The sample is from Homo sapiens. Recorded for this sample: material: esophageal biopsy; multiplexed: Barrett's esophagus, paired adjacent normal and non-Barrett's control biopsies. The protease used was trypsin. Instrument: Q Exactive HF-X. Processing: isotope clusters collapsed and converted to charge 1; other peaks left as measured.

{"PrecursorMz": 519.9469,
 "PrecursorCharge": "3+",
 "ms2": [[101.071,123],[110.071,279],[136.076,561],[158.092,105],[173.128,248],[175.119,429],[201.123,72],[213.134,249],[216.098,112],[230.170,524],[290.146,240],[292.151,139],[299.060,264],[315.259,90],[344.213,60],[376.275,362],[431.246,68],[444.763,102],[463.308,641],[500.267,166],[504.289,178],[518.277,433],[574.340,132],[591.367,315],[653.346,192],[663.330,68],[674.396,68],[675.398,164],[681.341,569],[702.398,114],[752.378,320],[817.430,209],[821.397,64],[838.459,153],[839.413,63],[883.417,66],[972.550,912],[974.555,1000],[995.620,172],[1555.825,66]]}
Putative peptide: (+229.16)-NSSYASQQSK(+229.16) [99%]
Formula: C60[13C]8H110N16[15N]2O23 | Calculated mass: 1556.8200 Da | Bonds covered: 9 of 9 | Measured neutral mass: 1556.819 Da
What each peak is:
immonium Q: 101.071
immonium Y: 136.076
tag ion: 230.170
b1: 344.213
y1: 376.275
b2: 431.246
y2: 463.308
b3-H2O: 500.267
b3: 518.277
y3-NH3: 574.340
y3: 591.367
a4: 653.346
b4-H2O: 663.330
b4: 681.341
y4-NH3: 702.398
b5: 752.378
b6-H2O: 821.397
b6: 839.413